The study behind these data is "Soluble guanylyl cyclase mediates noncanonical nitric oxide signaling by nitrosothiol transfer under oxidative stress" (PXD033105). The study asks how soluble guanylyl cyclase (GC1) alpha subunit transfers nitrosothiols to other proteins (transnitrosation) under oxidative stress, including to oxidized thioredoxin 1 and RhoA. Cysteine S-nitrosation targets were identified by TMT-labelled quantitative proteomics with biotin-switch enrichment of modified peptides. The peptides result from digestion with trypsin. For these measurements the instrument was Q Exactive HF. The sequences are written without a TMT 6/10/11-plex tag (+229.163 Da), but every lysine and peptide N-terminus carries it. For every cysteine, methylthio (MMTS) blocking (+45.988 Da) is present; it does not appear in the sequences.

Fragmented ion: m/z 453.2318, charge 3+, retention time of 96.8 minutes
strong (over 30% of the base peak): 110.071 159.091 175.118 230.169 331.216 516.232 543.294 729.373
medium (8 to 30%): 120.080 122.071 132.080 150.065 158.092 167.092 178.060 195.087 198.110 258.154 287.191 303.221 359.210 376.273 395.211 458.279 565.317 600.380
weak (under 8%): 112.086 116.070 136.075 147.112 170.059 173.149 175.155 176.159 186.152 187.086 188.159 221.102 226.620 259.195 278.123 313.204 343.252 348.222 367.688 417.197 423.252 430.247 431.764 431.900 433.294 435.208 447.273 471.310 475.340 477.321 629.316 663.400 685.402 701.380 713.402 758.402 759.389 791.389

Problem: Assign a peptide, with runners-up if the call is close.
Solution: TPDWLGHM(ox)R
Reliability: firm, 99%

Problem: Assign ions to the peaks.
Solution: 110.071 H immonium | 112.086 R-NH3 immonium | 158.092 y1-NH3+ | 159.091 W immonium | 167.092 internal GH-CO | 175.118 y1+ | 195.087 internal GH | 230.169 cleaved tag | 258.154 y2-CH4SO+ | 303.221 a1+ | 331.216 b1+ | 395.211 y3-CH4SO+ | 431.900 prec-CH4SO+++ | 516.232 y4+ | 543.294 b3+ | 565.317 y5-CH4SO+ | 629.316 y5+ | 701.380 a4+ | 729.373 b4+

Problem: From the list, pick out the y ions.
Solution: y1, y4 and y5.